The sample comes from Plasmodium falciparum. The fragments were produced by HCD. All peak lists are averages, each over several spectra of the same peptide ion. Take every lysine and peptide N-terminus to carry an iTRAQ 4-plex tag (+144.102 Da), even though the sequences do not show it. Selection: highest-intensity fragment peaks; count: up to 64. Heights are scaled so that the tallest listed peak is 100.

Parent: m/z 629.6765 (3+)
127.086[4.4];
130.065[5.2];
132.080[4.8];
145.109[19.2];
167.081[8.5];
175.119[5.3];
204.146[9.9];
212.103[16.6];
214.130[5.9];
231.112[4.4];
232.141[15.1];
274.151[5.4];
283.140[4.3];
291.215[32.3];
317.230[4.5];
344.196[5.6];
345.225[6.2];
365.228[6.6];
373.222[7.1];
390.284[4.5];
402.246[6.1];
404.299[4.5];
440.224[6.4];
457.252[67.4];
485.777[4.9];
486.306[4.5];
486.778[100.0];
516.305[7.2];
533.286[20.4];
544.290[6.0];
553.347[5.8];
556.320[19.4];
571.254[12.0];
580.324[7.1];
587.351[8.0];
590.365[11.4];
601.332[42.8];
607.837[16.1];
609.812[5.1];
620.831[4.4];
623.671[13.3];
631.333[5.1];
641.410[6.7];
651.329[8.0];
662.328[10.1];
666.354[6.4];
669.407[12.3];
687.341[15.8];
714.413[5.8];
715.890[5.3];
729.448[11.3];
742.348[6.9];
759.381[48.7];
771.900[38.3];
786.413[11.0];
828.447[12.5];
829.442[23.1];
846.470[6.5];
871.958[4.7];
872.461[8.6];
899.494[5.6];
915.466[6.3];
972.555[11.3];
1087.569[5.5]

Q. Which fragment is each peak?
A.
m/z 175.119: y1+ +R
m/z 457.252: y4+ +PGQ
m/z 729.448: y5+ +K
m/z 365.228: y5++
m/z 972.555: y7+ +GW
m/z 486.778: y7++
m/z 1087.569: y8+ +D
m/z 544.290: y8++
m/z 609.812: y9++ +M
m/z 666.354: y10++ +I
m/z 771.900: y12++ +PN
m/z 828.447: y13++ +I
m/z 232.141: b1+ +S
m/z 345.225: b2+ +I
m/z 556.320: b4+ +PN
m/z 669.407: b5+ +I
m/z 915.466: b7+ +MD
m/z 715.890: b10++ +GWK
m/z 440.224: y4-NH3+
m/z 204.146: a1+
m/z 317.230: a2+
m/z 641.410: a5+
m/z 623.671: precursor-H2O+++
m/z 212.103: internal PN
m/z 283.140: internal PGQ
m/z 516.305: internal GWK
m/z 571.254: internal PNIMD
m/z 631.333: internal DGWK
m/z 145.109: cleaved tag

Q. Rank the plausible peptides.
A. SIPNIMDGWKPGQR
Reliability: very strong
Other candidates: none close

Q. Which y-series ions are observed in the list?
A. y1, y4, y5, y7, y8, y9, y10, y12 and y13.